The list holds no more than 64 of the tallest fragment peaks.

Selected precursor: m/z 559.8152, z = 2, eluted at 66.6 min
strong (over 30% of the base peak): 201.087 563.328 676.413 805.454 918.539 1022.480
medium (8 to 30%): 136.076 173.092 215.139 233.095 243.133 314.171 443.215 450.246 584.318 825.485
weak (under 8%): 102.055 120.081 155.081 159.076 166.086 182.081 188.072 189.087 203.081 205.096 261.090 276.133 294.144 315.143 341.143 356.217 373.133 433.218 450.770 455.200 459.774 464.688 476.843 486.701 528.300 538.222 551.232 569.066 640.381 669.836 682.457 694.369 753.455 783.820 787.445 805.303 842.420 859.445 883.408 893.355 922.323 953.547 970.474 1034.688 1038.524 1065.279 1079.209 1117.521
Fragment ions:
102.055	imm E
120.081	imm F
166.086	y1
173.092	a2
201.087	b2
215.139	internal EL-CO
243.133	internal EL
276.133	y2-H2O
294.144	y2
314.171	b3
356.217	internal LEL
433.218	y3-NH3
443.215	b4
450.246	y3
450.770	y7-H2O^2+
459.774	y7^2+
563.328	y4
676.413	y5
787.445	y6-H2O
805.454	y6
825.485	b7
918.539	y7
953.547	b8
Assignment: AELELLRQF
How sure: high, 99%
Lower-ranked matches: none close
Chemical formula: C51H83N13O15 | Calculated mass: 1117.6132 Da | Precursor error: +2.4 ppm | Share of listed intensity explained: 62% | Backbone bonds with an ion: 7 of 8 | Source protein: DNA polymerase delta subunit 4 (POLD4, Q9HCU8) | Location: 44-52 | Organism: Homo sapiens | Precursor neutral mass: 1117.616 Da | Stretches of unproven order: A1-E2

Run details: This one is from Homo sapiens. Sample details: strain: C8166; material: T cell line cells; treatment: HIV-1 IIIB infection; extract: HLA class I-bound peptides (W6/32 immunoprecipitation). Protease digestion: not performed. Data were collected on Orbitrap Fusion Lumos.